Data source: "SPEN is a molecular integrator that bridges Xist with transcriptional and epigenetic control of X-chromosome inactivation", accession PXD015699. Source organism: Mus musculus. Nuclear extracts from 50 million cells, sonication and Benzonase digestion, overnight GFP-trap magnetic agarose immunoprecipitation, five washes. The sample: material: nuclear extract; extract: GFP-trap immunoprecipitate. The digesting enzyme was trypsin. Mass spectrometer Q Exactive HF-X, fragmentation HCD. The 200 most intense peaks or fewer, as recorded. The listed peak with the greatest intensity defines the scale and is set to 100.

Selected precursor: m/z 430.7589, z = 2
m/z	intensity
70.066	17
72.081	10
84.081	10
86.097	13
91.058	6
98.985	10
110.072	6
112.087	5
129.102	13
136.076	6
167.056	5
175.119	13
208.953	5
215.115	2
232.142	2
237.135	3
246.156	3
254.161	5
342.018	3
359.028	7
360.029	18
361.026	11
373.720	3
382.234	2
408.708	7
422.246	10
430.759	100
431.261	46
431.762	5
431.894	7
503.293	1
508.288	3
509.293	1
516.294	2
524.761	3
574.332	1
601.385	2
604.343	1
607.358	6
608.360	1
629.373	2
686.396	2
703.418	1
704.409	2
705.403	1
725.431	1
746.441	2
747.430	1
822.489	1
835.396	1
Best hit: PRVYIGR (very high, 99%)
Precursor error: +0.5 ppm
Intensity explained: 68%
Neutral mass: 859.503 Da
Residues the ladder does not order: none
Explained peaks: 70.07 (imm P); 72.08 (imm V); 86.10 (imm L/I); 112.09 (imm R-NH3); 136.08 (imm Y); 175.12 (y1); 215.12 (y2-NH3); 232.14 (y2); 237.14 (b2-NH3); 254.16 (b2); 373.72 (y6-NH3^2); 382.23 (y6^2); 422.25 (prec-NH3^2); 430.76 (prec^2); 431.26 (prec^2 isotope); 431.76 (prec^2 2nd isotope); 508.29 (y4); 509.29 (y4 isotope); 516.29 (b4); 601.39 (a5); 607.36 (y5); 608.36 (y5 isotope); 629.37 (b5); 686.40 (b6)